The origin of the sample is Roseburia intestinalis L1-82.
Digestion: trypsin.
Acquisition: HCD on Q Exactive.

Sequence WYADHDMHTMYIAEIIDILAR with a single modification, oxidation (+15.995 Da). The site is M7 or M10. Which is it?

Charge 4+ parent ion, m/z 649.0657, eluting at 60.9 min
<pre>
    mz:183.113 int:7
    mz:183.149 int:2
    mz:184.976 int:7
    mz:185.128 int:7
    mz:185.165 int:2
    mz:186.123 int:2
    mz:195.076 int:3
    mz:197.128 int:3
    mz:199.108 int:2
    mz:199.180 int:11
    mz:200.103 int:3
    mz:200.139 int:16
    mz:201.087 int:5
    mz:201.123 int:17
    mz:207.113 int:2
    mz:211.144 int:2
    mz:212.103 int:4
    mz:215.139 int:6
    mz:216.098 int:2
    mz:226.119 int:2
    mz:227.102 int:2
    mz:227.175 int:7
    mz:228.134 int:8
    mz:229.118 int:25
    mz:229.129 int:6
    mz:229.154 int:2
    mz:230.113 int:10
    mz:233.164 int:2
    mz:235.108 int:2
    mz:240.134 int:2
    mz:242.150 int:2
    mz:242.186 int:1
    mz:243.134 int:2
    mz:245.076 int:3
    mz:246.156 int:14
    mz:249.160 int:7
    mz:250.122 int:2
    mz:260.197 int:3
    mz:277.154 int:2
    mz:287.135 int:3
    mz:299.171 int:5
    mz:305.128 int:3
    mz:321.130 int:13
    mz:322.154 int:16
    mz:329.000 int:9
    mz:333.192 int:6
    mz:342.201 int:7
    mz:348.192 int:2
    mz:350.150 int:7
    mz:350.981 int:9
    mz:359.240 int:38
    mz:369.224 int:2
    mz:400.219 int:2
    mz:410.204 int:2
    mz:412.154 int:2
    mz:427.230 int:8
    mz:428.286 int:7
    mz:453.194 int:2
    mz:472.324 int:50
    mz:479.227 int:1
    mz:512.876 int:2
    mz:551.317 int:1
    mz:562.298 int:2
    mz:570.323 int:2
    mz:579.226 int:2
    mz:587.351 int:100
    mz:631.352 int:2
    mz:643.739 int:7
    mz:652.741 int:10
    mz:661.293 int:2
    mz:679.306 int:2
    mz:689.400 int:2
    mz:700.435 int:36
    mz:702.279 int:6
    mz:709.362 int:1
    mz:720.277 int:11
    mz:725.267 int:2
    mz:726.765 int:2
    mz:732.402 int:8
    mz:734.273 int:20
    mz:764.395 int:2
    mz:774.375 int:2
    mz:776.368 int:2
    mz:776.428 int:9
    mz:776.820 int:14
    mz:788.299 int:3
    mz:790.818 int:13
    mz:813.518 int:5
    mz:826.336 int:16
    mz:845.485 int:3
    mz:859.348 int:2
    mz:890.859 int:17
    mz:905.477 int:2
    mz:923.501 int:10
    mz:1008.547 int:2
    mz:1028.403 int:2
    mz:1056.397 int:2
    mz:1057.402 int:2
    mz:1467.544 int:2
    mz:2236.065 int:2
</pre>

Site assignment: M10 (WYADHDMHTM(ox)YIAEIIDILAR). What is seen for b9²⁺ at 579.226 and b8 at 1056.397 fits M10 and does not fit M7.

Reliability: 98%
Ions assigned: 185.128 is int IA, 199.180 is int II-CO, 201.087 is int AE, 201.123 is int ID-CO, 207.113 is int YA-CO, 215.139 is int EI-CO, 227.175 is int II, 229.118 is int ID, 229.129 is y2-NH3, 235.108 is int YA, 243.134 is int EI, 246.156 is y2, 249.160 is int YI-CO, 277.154 is int YI, 322.154 is a2, 342.201 is int IID, 348.192 is int YIA, 350.150 is b2, 359.240 is y3, 412.154 is int TM(ox)Y, 472.324 is y4, 570.323 is y5-NH3, 579.226 is b9²⁺, 587.351 is y5, 643.739 is b10-H2O²⁺, 652.741 is b10²⁺, 700.435 is y6, 725.267 is b11-H2O²⁺, 734.273 is b11²⁺, 788.299 is b6, 790.818 is b12²⁺, 813.518 is y7, 826.336 is b13²⁺, 890.859 is b14²⁺, 1028.403 is a8, 1056.397 is b8, 1057.402 is b8+i, 1467.544 is b11